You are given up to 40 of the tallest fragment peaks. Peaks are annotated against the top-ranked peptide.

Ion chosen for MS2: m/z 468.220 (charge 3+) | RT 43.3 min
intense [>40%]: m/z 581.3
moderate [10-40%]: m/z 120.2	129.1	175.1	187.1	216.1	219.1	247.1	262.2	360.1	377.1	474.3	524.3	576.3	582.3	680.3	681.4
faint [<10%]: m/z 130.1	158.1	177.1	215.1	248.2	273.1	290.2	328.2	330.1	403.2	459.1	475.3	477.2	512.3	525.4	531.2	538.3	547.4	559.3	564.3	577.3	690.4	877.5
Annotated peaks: 175.1 y1 +R, 290.2 y2 +D, 377.1 y3 +S, 524.3 y4 +F, 581.3 y5 +G, 680.3 y6 +V, 247.1 b2 +VF, 576.3 b5 +SQN, 158.1 y1-NH3, 273.1 y2-NH3, 360.1 y3-NH3, 564.3 y5-NH3, 559.3 b5-NH3, 219.1 a2, 120.2 immonium F, 525.4 y4 isotope, 582.3 y5 isotope, 681.4 y6 isotope
Top candidate: VFSQNM(+15.99)VGFSDR - 99%
Mods: oxidation on M6 | Chemical formula: C60H91N17O20S | Intensity explained: 66% | Cleavages seen: 8 of 11 | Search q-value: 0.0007 | Neutral mass: 1401.638 Da | Order not shown by the fragments: V1-F2, S3-N5

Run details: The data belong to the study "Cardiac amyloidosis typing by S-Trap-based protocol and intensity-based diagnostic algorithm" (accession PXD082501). Organism: Homo sapiens. Conditions of this sample: material: endomyocardial biopsy, amyloid-rich microdissected area; clinical group: cardiac amyloidosis; extract: S-Trap tryptic digest. Protein cleavage by trypsin. Fragmentation by HCD; spectra measured on Orbitrap Fusion. Expect fragment mass errors of up to 0.5 m/z.